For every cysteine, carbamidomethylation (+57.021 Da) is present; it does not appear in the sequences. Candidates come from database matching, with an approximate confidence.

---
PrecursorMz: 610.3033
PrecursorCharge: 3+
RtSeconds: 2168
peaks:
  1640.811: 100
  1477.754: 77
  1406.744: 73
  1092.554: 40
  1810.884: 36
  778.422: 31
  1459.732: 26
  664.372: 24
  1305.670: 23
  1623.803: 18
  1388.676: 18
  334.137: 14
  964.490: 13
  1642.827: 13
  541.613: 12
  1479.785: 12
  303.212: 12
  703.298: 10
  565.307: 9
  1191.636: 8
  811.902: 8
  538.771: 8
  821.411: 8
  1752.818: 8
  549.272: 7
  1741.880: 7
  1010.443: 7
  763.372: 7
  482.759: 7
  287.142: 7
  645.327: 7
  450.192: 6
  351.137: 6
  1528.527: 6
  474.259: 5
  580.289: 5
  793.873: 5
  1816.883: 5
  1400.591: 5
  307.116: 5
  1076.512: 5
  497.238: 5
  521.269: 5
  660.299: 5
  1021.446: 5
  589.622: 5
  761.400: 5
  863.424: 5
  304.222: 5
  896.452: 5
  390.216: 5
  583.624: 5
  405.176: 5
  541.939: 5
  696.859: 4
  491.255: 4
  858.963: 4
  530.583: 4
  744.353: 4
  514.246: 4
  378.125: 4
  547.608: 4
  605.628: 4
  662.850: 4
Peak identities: 303.21 = y2; 565.31 = y4; 664.37 = y5; 778.42 = y6; 964.49 = y7; 482.76 = y7++; 1092.55 = y8; 1191.64 = y9; 1305.67 = y10; 1406.74 = y11; 1477.75 = y12; 1640.81 = y13; 547.61 = y13+++; 1741.88 = y14; 761.40 = y6-NH3; 1459.73 = y12-H2O; 1623.80 = y13-NH3; 811.90 = y13-H2O++; 334.14 = b3-H2O; 405.18 = b4-H2O
Candidate sequences:
1) STYATNVQWNVFDKR (confidence 0.99)
Modifications: none | Elemental formula: C82H121N23O25 | Monoisotopic mass: 1827.8904 Da | Bond coverage: 12 of 14 | From protein: TonB-dependent Receptor Plug Domain (SAMN05444388_10978, A0A1M5S0F2) | Taxon: Flavobacterium johnsoniae | Observed mass: 1827.888 Da | Specificity: one end was not made by the enzyme | Order not fixed by the main ion series: F12-D13, K14-R15

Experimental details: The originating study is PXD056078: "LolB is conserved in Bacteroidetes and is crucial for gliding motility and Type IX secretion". This one is from Flavobacterium johnsoniae. Cleavage enzyme: trypsin. Mass spectrometer used: timsTOF Pro.